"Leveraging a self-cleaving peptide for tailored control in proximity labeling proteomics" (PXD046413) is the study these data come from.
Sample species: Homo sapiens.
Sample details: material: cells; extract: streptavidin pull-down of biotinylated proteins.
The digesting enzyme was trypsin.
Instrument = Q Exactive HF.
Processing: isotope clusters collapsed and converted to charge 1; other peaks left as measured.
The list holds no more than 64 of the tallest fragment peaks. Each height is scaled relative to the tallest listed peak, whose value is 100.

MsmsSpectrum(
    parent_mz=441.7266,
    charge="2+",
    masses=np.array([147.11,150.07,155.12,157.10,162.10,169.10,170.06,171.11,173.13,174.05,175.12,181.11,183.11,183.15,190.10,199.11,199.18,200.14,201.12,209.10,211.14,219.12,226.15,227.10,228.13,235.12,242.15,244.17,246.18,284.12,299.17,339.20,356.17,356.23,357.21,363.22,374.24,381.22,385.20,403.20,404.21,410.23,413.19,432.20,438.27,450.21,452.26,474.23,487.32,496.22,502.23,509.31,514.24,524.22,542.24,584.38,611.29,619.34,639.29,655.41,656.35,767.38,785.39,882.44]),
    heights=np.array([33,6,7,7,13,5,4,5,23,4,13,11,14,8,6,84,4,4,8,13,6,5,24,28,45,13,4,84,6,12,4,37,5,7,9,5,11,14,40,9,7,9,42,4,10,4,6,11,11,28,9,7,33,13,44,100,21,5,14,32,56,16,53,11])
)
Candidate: PEGFAHPK [0.99]
Theoretical neutral mass: 881.4396 Da; Precursor error: -1.0 ppm; Backbone bonds with an ion: 7 of 7; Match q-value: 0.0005; From protein: Sulfide:quinone oxidoreductase, mitochondrial (SQOR, Q9Y6N5); Measured neutral mass: 881.439 Da; Order not shown by the fragments: none
Interpreted peaks: 147.11: y1; 199.11: a2; 226.15: y2-H2O; 227.10: b2; 244.17: y2; 284.12: b3; 356.17: internal FAH; 363.22: y3-H2O; 381.22: y3; 413.19: internal GFAH; 452.26: y4; 474.23: a5; 502.23: b5; 611.29: a6; 639.29: b6; 656.35: y6; 767.38: y7-H2O; 785.39: y7; 882.44: precursor